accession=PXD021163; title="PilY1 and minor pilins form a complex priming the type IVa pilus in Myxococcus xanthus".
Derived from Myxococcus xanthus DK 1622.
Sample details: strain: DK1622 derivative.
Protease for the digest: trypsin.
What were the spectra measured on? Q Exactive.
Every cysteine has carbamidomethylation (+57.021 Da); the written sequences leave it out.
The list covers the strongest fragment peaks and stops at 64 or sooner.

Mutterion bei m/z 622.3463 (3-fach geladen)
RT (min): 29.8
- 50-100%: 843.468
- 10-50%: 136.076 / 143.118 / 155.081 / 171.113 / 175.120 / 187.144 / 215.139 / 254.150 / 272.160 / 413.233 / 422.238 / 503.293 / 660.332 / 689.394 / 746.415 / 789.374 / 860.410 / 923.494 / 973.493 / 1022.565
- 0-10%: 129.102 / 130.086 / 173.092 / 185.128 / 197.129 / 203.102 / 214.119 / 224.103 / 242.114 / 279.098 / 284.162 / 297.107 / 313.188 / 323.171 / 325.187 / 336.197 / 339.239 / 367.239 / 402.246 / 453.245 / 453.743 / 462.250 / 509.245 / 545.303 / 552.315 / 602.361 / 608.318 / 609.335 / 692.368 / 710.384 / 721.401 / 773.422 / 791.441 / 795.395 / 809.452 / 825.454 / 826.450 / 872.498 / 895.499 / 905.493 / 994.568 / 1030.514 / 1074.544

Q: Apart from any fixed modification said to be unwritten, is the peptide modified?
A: Negative.

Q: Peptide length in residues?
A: 18 residues in total.

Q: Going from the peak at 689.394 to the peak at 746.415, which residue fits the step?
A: Difference 57.021, in line with glycine (G) (residue mass 57.021).

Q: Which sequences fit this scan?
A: TTVLHGTVNVPGSVTQVR (confidence 99%)

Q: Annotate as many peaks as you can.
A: 155.081 [internal PG], 175.120 [y1], 197.129 [internal VP], 203.102 [b2], 214.119 [internal VN], 224.103 [internal PGS-18], 242.114 [internal PGS], 254.150 [internal VPG], 284.162 [b3-18], 313.188 [internal VNV], 336.197 [y6-18^2+], 402.246 [y3], 413.233 [y8-18^2+], 422.238 [y8^2+], 453.245 [b9-18^2+], 462.250 [b9^2+], 503.293 [y4], 552.315 [b5], 602.361 [y5], 609.335 [b6], 689.394 [y6], 692.368 [b7-18], 710.384 [b7], 746.415 [y7], 773.422 [y15-18^2+], 791.441 [b8-18], 809.452 [b8], 825.454 [y8-18], 843.468 [y8], 895.499 [a9], 923.494 [b9], 994.568 [a10], 1022.565 [b10]

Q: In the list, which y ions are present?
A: y1, y3, y4, y5, y6, y7 and y8.

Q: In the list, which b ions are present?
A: b2, b5, b6, b7, b8, b9 and b10.

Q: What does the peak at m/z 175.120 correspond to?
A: m/z 175.120 is identified as y1, representing the last residue (R), charge 1+.